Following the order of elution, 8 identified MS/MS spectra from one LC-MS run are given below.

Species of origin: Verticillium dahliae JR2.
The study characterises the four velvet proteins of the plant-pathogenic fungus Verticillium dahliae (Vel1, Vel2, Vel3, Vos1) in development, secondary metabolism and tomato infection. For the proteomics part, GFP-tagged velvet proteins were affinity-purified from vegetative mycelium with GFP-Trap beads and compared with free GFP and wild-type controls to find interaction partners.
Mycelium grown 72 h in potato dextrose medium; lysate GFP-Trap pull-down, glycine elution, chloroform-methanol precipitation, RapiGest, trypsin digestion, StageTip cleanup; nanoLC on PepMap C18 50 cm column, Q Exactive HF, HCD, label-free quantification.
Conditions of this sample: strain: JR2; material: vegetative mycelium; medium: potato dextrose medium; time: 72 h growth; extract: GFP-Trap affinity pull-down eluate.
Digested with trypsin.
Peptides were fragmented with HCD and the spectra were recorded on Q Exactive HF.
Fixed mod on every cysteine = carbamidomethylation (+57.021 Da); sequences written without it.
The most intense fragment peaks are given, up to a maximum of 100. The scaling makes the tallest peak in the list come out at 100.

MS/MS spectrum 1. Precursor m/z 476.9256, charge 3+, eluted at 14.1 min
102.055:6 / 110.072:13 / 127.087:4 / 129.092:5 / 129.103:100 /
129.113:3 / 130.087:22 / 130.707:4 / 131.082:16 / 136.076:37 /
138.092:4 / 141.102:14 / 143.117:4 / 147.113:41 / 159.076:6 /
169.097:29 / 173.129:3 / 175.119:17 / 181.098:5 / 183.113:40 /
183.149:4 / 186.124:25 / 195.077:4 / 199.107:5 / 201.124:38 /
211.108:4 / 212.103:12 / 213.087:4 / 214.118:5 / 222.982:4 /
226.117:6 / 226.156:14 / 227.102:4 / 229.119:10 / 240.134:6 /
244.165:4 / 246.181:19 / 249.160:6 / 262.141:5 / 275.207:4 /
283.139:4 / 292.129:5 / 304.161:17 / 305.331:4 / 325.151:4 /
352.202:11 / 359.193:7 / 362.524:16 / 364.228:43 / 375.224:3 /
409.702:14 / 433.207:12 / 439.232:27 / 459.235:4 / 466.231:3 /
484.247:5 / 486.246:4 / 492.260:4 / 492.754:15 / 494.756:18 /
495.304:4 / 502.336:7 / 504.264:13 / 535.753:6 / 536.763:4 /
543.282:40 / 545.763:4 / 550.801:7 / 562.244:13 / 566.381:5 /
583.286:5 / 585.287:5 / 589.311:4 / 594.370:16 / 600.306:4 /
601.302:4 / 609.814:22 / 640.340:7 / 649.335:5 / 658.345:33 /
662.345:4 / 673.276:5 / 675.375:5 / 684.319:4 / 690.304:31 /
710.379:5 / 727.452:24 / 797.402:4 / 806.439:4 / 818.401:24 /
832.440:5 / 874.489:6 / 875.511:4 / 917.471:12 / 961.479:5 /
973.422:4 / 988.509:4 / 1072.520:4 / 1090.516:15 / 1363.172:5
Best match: LPKEEEAKEEVK
Confidence: high, 99%
Chemical formula: C62H105N15O23 | Intensity explained: 31% | Cleavages seen: 11 of 11 | Neutral mass: 1427.755 Da
Ion assignments: {"129.103": "y1-H2O", "147.113": "y1", "658.345": "y11^2", "439.232": "y11^3", "609.814": "y10^2", "130.087": "y1-NH3", "246.181": "y2", "1090.516": "y9", "504.264": "y4", "352.202": "y6^2", "102.055": "immonium E", "961.479": "y8", "832.440": "y7", "649.335": "y11-H2O^2", "583.286": "b10-H2O^2", "183.149": "a2", "601.302": "y10-NH3^2", "545.763": "y9^2", "536.763": "y9-H2O^2", "1072.520": "y9-H2O", "797.402": "b7", "375.224": "y3"}

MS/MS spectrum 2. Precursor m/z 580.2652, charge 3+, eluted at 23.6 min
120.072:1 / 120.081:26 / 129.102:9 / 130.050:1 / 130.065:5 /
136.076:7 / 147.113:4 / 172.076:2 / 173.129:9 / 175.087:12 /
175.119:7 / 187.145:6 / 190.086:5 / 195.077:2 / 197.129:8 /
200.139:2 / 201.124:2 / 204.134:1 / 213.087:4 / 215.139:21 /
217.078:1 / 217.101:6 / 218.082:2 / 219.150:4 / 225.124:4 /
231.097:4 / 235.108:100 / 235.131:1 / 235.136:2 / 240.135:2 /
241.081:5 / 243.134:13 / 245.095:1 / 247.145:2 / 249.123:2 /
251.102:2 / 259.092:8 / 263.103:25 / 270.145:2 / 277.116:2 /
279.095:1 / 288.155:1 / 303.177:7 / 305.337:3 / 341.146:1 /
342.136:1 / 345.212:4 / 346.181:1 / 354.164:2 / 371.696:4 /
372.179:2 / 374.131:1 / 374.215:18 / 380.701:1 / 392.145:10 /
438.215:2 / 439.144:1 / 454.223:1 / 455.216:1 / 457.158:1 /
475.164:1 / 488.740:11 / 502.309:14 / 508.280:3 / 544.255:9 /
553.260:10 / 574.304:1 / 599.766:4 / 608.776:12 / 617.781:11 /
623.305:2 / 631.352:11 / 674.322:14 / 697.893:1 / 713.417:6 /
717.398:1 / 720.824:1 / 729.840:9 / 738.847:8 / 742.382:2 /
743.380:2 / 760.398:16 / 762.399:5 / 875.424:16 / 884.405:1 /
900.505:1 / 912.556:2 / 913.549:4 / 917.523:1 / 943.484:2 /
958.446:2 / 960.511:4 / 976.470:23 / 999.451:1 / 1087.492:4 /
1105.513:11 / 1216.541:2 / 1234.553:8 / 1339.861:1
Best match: DFELEETDEEKAQR
Confidence: high, 99%
Chemical formula: C72H111N19O31 | Intensity explained: 74% | Cleavages seen: 12 of 13 | Neutral mass: 1737.774 Da
Ion assignments: {"235.108": "a2", "120.081": "immonium F", "263.103": "b2", "976.470": "y8", "215.139": "int. EL-CO", "374.215": "y3", "760.398": "y6", "875.424": "y7", "502.309": "y4", "674.322": "y11^2", "243.134": "int. EL", "608.776": "y10-H2O^2", "1105.513": "y9", "617.781": "y10^2", "631.352": "y5", "488.740": "y8^2", "553.260": "y9^2", "392.145": "b3", "729.840": "y12-H2O^2", "544.255": "y9-H2O^2", "738.847": "y12^2", "259.092": "int. EE", "1234.553": "y10", "175.119": "y1", "303.177": "y2", "241.081": "int. EE-H2O", "213.087": "int. ET-H2O", "231.097": "int. ET", "1087.492": "y9-H2O", "371.696": "y6-H2O^2", "225.124": "int. EL-H2O", "277.116": "int. FE", "354.164": "int. ELE-H2O", "438.215": "y7^2", "372.179": "int. ELE", "742.382": "y6-H2O", "249.123": "int. FE-CO", "200.139": "int. KA", "1216.541": "y10-H2O", "245.095": "b2-H2O", "475.164": "int. EETD", "374.131": "b3-H2O", "380.701": "y6^2"}

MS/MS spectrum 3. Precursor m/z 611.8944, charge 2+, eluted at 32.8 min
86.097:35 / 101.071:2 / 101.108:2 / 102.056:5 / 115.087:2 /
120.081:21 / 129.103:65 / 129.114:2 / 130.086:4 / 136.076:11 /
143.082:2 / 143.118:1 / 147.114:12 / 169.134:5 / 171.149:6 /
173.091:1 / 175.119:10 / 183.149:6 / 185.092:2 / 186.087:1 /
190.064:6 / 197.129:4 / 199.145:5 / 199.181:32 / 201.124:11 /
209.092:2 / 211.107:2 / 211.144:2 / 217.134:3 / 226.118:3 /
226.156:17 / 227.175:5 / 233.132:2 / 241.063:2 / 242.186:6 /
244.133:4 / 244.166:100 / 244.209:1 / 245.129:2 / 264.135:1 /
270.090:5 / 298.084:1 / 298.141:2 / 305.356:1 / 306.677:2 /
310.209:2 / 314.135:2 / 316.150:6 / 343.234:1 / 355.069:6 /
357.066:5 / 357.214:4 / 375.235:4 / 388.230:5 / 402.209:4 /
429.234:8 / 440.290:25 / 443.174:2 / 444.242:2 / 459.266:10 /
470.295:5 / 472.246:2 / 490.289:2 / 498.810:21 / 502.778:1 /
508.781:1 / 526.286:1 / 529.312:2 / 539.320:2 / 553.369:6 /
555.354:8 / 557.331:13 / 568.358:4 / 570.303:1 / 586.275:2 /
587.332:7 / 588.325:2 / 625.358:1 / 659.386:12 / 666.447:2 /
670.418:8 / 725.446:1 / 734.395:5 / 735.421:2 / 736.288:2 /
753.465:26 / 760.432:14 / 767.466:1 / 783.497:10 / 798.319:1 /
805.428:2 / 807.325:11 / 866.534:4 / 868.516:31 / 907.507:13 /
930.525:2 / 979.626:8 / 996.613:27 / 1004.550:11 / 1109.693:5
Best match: ILKDSLLPVPK
Confidence: high, 99%
Chemical formula: C58H103N13O15 | Intensity explained: 64% | Cleavages seen: 10 of 10 | Neutral mass: 1221.774 Da
Ion assignments: {"244.166": "y2", "129.103": "y1-H2O", "86.097": "immonium L/I", "199.181": "a2", "868.516": "y8", "996.613": "y9", "440.290": "y4", "498.810": "y9^2", "226.156": "y2-H2O", "557.331": "b5", "147.114": "y1", "201.124": "int. SL", "783.497": "b7", "429.234": "int. DSLL", "555.354": "y10^2", "670.418": "b6", "979.626": "b9", "183.149": "int. LP-CO", "553.369": "y5", "316.150": "int. DSL", "242.186": "int. LK", "470.295": "b4", "1109.693": "y10", "227.175": "b2", "169.134": "int. PV-CO", "130.086": "y1-NH3", "357.214": "int. LKD", "197.129": "int. PV", "490.289": "y9-NH3^2", "539.320": "b5-H2O", "101.108": "immonium K", "298.141": "int. DSL-H2O", "211.144": "int. LP", "666.447": "y6", "343.234": "y3"}

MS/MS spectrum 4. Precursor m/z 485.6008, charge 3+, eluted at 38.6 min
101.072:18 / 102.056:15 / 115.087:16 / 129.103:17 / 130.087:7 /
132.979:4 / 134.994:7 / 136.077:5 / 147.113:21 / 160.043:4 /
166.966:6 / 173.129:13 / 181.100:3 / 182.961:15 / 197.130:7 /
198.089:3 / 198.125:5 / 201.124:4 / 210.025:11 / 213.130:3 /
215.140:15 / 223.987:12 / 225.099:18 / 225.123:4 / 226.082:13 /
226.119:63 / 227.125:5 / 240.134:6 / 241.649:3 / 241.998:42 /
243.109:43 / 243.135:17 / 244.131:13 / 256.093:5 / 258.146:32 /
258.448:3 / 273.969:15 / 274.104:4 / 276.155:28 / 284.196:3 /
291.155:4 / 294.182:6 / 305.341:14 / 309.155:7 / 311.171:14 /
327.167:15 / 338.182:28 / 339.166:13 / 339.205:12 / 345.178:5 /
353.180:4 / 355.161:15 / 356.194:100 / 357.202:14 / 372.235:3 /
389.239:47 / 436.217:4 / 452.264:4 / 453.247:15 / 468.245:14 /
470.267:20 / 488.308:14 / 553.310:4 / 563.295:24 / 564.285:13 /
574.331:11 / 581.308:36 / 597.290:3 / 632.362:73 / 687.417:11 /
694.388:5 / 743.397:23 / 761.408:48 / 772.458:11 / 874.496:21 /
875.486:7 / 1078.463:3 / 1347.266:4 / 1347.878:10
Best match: QNLPQLEGSVLEK
Confidence: high, 99%
Chemical formula: C63H107N17O22 | Intensity explained: 69% | Cleavages seen: 10 of 12 | Neutral mass: 1453.781 Da
Ion assignments: {"356.194": "b3", "632.362": "y6", "226.119": "int. PQ", "761.408": "y7", "389.239": "y3", "243.109": "b2", "581.308": "b5", "258.146": "y2-H2O", "276.155": "y2", "338.182": "b3-H2O", "563.295": "b5-H2O", "743.397": "y7-H2O", "874.496": "y8", "147.113": "y1", "225.099": "b2-H2O", "101.072": "a1", "129.103": "y1-H2O", "243.135": "int. LE", "453.247": "b4", "102.056": "immonium E", "215.140": "int. LE-CO", "488.308": "y4", "468.245": "int. PQLE", "564.285": "b5-NH3", "226.082": "b2-NH3", "244.131": "int. GSV", "339.166": "b3-NH3", "339.205": "int. LPQ", "130.087": "y1-NH3", "256.093": "int. EGS-H2O", "694.388": "b6", "198.125": "int. PQ-CO", "274.104": "int. EGS", "436.217": "b4-NH3", "225.123": "int. LE-H2O", "553.310": "a5"}

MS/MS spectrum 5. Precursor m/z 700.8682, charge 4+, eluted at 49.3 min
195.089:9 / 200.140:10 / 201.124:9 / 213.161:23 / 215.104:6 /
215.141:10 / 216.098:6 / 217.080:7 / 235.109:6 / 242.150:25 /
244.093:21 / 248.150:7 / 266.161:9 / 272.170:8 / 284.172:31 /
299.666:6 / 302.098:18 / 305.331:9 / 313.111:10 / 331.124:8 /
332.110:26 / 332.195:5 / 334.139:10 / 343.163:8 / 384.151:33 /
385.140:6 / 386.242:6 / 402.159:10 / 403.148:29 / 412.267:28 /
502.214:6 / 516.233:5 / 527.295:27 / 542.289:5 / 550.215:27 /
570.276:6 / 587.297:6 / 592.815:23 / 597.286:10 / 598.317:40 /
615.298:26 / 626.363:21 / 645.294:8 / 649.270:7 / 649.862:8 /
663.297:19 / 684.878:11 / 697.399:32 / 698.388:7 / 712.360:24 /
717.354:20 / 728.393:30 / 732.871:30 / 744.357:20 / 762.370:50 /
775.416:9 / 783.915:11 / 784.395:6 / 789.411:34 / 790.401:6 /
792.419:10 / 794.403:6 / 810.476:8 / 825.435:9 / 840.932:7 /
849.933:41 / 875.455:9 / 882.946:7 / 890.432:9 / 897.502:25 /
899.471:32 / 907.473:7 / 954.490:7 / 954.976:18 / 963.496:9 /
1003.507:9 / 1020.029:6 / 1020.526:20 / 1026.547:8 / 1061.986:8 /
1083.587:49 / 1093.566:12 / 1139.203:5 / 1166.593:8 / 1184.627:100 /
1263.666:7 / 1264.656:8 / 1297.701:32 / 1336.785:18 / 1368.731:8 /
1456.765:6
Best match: IVTDDAFLQVDQSAITGESLAVDKHK
Confidence: high, 99%
Chemical formula: C122H198N32O43 | Intensity explained: 67% | Cleavages seen: 20 of 25 | Neutral mass: 2799.444 Da
Ion assignments: {"1184.627": "y11", "762.370": "b7", "1083.587": "y10", "849.933": "y16^2", "1297.701": "y12", "697.399": "y6", "899.471": "y17^2", "284.172": "y2", "728.393": "y14^2", "403.148": "int. TDDA", "412.267": "y3", "527.295": "y4", "332.110": "int. TDD", "615.298": "b6", "897.502": "y8", "242.150": "int. LQ", "213.161": "b2", "592.815": "y11^2", "626.363": "y5", "244.093": "int. DQ", "744.357": "b7-H2O", "302.098": "int. DDA", "954.976": "y18-NH3^2", "1093.566": "y20^2", "684.878": "y13^2", "783.915": "y15-NH3^2", "597.286": "b6-H2O", "215.141": "int. IT", "402.159": "int. DQSA", "334.139": "int. DAF", "313.111": "int. DQS-H2O", "792.419": "y15^2", "201.124": "int. VT", "1003.507": "b9", "266.161": "y2-H2O", "963.496": "y18^2", "875.455": "b8", "343.163": "int. QVD", "1368.731": "y13", "810.476": "y7", "1026.547": "y9", "1166.593": "y11-H2O", "331.124": "int. DQS", "954.490": "y18-H2O^2", "840.932": "y16-H2O^2", "217.080": "int. TD", "215.104": "int. VD", "216.098": "int. QS", "1020.029": "y19^2", "332.195": "int. AFL", "542.289": "y10^2"}

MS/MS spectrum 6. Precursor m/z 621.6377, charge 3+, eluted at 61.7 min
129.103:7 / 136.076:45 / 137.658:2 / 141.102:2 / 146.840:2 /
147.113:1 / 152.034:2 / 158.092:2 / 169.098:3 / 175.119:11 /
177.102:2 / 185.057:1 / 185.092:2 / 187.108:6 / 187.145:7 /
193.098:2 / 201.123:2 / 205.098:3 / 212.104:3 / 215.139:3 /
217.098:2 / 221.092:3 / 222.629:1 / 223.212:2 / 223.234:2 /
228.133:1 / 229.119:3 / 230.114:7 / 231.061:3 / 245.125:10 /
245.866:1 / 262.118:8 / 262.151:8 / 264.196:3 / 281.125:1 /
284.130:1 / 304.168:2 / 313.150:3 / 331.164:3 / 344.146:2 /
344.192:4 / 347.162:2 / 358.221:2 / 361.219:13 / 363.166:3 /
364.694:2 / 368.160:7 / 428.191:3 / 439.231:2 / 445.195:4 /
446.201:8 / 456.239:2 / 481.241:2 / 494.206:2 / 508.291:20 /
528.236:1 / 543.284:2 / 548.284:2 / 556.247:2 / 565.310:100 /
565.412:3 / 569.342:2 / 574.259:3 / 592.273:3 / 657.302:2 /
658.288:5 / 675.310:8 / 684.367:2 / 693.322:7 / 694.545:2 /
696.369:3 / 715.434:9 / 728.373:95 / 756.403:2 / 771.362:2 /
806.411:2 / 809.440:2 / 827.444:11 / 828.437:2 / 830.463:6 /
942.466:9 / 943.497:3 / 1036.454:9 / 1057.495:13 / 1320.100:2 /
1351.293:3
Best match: FNTTQTLDDVYGFVSR
Confidence: high, 99%
Chemical formula: C83H123N21O28 | Intensity explained: 82% | Cleavages seen: 13 of 15 | Neutral mass: 1861.891 Da
Ion assignments: {"565.310": "y5", "728.373": "y6", "136.076": "immonium Y", "508.291": "y4", "361.219": "y3", "1057.495": "y9", "827.444": "y7", "175.119": "y1", "245.125": "y2-NH3", "942.466": "y8", "1036.454": "b9", "262.151": "y2", "262.118": "b2", "675.310": "b6-H2O", "446.201": "b4-H2O", "187.145": "int. TL-CO", "230.114": "int. TQ", "368.160": "int. YGF", "693.322": "b6", "187.108": "int. VS", "445.195": "int. TLDD", "344.192": "y3-NH3", "313.150": "int. TTQ-H2O", "592.273": "b5", "363.166": "b3", "574.259": "b5-H2O", "221.092": "int. YG", "205.098": "int. GF", "215.139": "int. TL", "229.119": "int. LD", "169.098": "int. VS-H2O", "331.164": "int. TTQ", "212.104": "int. TQ-H2O", "231.061": "int. DD", "344.146": "int. LDD", "806.411": "b7", "158.092": "y1-NH3", "193.098": "int. YG-CO", "201.123": "int. LD-CO", "177.102": "int. GF-CO", "304.168": "int. GFV", "364.694": "y6^2", "548.284": "y5-NH3", "809.440": "y7-H2O"}

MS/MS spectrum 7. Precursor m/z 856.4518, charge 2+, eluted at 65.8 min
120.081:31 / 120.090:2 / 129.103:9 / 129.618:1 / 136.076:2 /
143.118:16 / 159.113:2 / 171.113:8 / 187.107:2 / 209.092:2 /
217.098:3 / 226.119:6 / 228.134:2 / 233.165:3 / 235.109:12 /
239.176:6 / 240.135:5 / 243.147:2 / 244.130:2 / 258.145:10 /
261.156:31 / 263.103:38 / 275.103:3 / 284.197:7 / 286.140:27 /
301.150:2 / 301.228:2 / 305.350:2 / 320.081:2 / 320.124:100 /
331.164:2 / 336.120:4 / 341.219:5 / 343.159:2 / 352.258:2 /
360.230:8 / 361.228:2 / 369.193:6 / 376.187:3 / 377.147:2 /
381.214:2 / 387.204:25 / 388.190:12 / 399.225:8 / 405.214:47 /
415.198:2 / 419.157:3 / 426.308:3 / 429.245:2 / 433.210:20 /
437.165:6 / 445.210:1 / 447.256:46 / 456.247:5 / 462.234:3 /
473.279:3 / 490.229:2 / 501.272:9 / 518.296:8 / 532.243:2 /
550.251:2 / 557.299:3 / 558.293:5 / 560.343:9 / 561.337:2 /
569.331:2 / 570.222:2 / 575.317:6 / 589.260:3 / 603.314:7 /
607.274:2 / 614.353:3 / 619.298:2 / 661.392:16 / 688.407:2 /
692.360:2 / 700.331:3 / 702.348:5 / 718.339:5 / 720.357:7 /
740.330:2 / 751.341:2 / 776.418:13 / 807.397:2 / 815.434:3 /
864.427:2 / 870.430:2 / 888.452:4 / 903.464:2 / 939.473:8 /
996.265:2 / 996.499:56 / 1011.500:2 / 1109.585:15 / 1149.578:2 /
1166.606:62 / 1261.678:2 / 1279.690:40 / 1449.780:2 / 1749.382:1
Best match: FDGILGLGYDTISVNK
Confidence: high, 99%
Chemical formula: C78H122N18O25 | Intensity explained: 75% | Cleavages seen: 12 of 15 | Neutral mass: 1710.889 Da
Ion assignments: {"320.124": "b3", "1166.606": "y11", "996.499": "y9", "405.214": "a4", "447.256": "y4", "1279.690": "y12", "263.103": "b2", "120.081": "immonium F", "261.156": "y2", "286.140": "int. DGI", "433.210": "b4", "143.118": "int. GI-CO", "661.392": "y6", "1109.585": "y10", "776.418": "y7", "235.109": "a2", "560.343": "y5", "129.103": "y1-H2O", "399.225": "int. DGIL", "171.113": "int. GI", "939.473": "y8", "603.314": "b6", "284.197": "int. GIL", "575.317": "a6", "437.165": "int. GYDT", "341.219": "int. GILG", "336.120": "int. GYD", "244.130": "y2-NH3", "228.134": "int. GLG", "301.150": "int. SVN", "136.076": "immonium Y", "159.113": "int. SV-CO", "1149.578": "y11-NH3", "1261.678": "y12-H2O", "243.147": "y2-H2O", "415.198": "b4-H2O", "187.107": "int. SV", "429.245": "y4-H2O"}

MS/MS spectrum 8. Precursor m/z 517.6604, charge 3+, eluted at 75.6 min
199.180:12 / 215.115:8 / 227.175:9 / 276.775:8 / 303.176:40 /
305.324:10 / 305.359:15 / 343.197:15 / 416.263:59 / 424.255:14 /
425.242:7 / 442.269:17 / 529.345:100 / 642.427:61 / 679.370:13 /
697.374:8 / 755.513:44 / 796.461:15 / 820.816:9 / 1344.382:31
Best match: QTLVPGTVLILLAGR
Confidence: high, 99%
Chemical formula: C71H127N19O19 | Intensity explained: 85% | Cleavages seen: 8 of 14 | Neutral mass: 1549.959 Da
Ion assignments: {"529.345": "y5", "642.427": "y6", "416.263": "y4", "755.513": "y7", "303.176": "y3", "442.269": "b4", "796.461": "b8", "343.197": "b3", "424.255": "b4-H2O", "679.370": "b7-H2O", "199.180": "int. LI-CO", "227.175": "int. LI", "697.374": "b7", "215.115": "y2-NH3", "425.242": "b4-NH3"}